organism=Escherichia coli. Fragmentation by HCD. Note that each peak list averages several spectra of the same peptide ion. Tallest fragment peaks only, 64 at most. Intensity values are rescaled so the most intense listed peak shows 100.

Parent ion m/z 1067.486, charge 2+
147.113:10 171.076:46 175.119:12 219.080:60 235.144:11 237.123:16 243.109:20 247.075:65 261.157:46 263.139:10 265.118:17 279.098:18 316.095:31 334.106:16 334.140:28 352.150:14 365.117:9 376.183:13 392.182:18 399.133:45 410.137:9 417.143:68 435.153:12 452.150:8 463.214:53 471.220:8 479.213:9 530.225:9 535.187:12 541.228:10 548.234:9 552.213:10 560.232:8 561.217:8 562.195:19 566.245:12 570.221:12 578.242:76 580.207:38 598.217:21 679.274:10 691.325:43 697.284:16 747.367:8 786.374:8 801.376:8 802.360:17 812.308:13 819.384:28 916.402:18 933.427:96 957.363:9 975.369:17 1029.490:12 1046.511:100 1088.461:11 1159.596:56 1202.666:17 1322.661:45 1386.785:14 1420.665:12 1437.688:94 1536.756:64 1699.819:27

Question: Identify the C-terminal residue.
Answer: Lysine, symbol K.

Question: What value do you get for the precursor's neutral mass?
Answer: 2132.957 Da, which is the difference m/z − 1.00728 multiplied by 2.

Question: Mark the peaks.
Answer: 147.113 -> y1, 261.157 -> y2, 376.183 -> y3, 463.214 -> y4, 578.242 -> y5, 691.325 -> y6, 819.384 -> y7, 933.427 -> y8, 1046.511 -> y9, 1159.596 -> y10, 1322.661 -> y11, 1437.688 -> y12, 1536.756 -> y13, 1699.819 -> y14, 247.075 -> b2, 334.106 -> b3, 435.153 -> b4, 598.217 -> b5, 697.284 -> b6, 812.308 -> b7, 975.369 -> b8, 1088.461 -> b9, 560.232 -> y5-H2O, 561.217 -> y5-NH3, 801.376 -> y7-H2O, 802.360 -> y7-NH3, 916.402 -> y8-NH3, 1029.490 -> y9-NH3, 1420.665 -> y12-NH3, 316.095 -> b3-H2O, 417.143 -> b4-H2O, 580.207 -> b5-H2O, 679.274 -> b6-H2O, 957.363 -> b8-H2O, 219.080 -> a2, 570.221 -> a5, 235.144 -> int. YV-CO, 237.123 -> int. TY-CO, 243.109 -> int. NQ, 263.139 -> int. YV, 265.118 -> int. TY, 279.098 -> int. DY, 334.140 -> int. STY-H2O, 352.150 -> int. STY, 392.182 -> int. DYI, 471.220 -> int. NQID, 479.213 -> int. TYVD, 541.228 -> int. YVDY

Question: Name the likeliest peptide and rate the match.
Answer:
1) N(+0.98)MSTYVDYIINQIDSDNK	99%

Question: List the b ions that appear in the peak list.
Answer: b2, b3, b4, b5, b6, b7, b8 and b9.

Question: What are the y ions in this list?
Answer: y1, y2, y3, y4, y5, y6, y7, y8, y9, y10, y11, y12, y13 and y14.

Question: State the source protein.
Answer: Outer membrane porin F (ompF, P02931), residues 328 to 345.